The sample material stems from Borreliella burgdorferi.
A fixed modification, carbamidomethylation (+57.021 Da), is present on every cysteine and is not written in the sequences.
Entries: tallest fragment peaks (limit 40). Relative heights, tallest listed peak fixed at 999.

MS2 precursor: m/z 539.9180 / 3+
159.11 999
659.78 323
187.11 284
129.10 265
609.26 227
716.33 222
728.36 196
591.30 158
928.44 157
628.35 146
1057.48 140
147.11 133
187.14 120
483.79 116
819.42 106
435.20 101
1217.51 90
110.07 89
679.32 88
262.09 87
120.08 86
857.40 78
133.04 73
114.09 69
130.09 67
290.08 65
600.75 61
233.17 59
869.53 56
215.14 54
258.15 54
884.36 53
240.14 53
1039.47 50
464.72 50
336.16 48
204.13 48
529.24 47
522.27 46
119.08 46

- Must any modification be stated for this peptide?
  No, there is none to report.

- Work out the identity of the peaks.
    147.11 y1 +K
  435.20 y3 +CQ
  591.30 y5 +GV
  728.36 y6 +H
  857.40 y7 +E
  928.44 y8 +A
  464.72 y8++
  1057.48 y9 +E
  529.24 y9++
  1217.51 y10 +C
  609.26 y10++
  659.78 y11++ +T
  716.33 y12++ +L
  187.11 b2 +SV
  129.10 y1-H2O
  130.09 y1-NH3
  258.15 y2-NH3
  1039.47 y9-H2O
  600.75 y10-NH3++
  159.11 a2
  187.14 internal-LT-CO
  215.14 internal-LT
  262.09 internal-TC
  290.08 internal-CE
  110.07 imm(H)
  133.04 imm(C(cam))

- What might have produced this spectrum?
  SVLTCEAEHGVCQK (99%)

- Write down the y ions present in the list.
  y1, y3, y5, y6, y7, y8, y9, y10, y11 and y12.